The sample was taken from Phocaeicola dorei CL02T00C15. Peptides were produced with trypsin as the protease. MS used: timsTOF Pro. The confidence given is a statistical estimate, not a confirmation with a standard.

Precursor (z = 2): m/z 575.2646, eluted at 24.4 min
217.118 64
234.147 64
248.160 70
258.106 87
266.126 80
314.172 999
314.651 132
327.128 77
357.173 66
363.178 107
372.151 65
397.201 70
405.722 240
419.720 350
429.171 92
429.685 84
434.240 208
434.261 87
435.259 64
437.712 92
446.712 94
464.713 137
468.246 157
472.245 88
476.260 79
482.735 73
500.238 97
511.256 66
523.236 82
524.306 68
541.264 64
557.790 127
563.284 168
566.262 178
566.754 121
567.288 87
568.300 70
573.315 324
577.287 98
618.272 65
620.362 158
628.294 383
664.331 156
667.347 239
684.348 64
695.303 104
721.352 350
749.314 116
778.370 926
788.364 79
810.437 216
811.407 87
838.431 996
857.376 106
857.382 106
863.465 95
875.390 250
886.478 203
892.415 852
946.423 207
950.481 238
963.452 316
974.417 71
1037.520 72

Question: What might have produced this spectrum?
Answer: DAANGGTEWTK
Certainty: 0.99

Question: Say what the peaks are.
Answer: y2 (248.160), b3 (258.106), b4 (372.151), b5 (429.171), y3 (434.240), y8++ (446.712), y4 (563.284), precursor-H2O++ (566.262), precursor-NH3++ (566.754), y5 (664.331), y6 (721.352), y7 (778.370), y8-NH3 (875.390), y8 (892.415), y9-NH3 (946.423), y9 (963.452)

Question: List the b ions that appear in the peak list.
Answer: b3, b4 and b5.

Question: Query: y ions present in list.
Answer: y2, y3, y4, y5, y6, y7, y8 and y9.

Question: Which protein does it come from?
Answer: DUF4925 domain-containing protein (F2Y61_14685, A0A5M5ZSM2), residues 250 to 260 (other genes whose proteins hold it: 5).

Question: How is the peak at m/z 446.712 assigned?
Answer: At m/z 446.712 the ion is y8++, which denotes the last 8 residues (NGGTEWTK), charge 2+.